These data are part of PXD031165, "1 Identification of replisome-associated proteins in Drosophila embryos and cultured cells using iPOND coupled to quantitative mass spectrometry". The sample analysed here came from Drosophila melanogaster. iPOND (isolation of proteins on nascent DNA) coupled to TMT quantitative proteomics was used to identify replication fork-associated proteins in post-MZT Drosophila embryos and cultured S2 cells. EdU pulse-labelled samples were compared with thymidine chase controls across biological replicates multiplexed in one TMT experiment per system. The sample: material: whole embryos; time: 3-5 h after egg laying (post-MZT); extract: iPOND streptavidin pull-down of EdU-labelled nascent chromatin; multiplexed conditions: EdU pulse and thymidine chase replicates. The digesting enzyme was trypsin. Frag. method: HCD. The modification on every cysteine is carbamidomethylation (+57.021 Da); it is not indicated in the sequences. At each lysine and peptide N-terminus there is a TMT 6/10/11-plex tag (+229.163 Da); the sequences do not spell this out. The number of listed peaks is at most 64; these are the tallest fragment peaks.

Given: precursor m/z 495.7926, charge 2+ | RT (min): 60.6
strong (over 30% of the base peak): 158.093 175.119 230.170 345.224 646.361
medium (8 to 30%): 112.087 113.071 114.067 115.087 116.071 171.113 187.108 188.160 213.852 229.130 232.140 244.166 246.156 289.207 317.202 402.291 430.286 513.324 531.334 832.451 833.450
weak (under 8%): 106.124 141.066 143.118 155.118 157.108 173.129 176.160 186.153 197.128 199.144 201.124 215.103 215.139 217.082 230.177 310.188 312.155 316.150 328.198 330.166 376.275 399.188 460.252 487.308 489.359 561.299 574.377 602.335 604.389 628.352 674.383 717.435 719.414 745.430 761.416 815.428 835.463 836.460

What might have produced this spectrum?
- SLTDVAR (prob. 0.99)

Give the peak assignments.
imm. R-NH3	112.087
internal-VA-CO	143.118
y1-H2O	157.108
y1-NH3	158.093
internal-VA	171.113
y1	175.119
internal-DV-CO	187.108
internal-LT-H2O	197.128
internal-DV	215.103
internal-LT	215.139
internal-TD	217.082
y2-NH3	229.130
intact tag	230.170
y2	246.156
a1	289.207
internal-LTD-H2O	312.155
internal-TDV	316.150
b1	317.202
y3-NH3	328.198
internal-LTD	330.166
y3	345.224
a2	402.291
b2	430.286
y4	460.252
b3-H2O	513.324
b3	531.334
y5	561.299
b4-H2O	628.352
b4	646.361
y6	674.383
a5	717.435
b5	745.430

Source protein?
LD02979p (RanBP3, Q9VCI7), residues 218 to 224.

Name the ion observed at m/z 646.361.
You are looking at b4 at m/z 646.361, which corresponds to the first 4 residues (SLTD), charge 1+.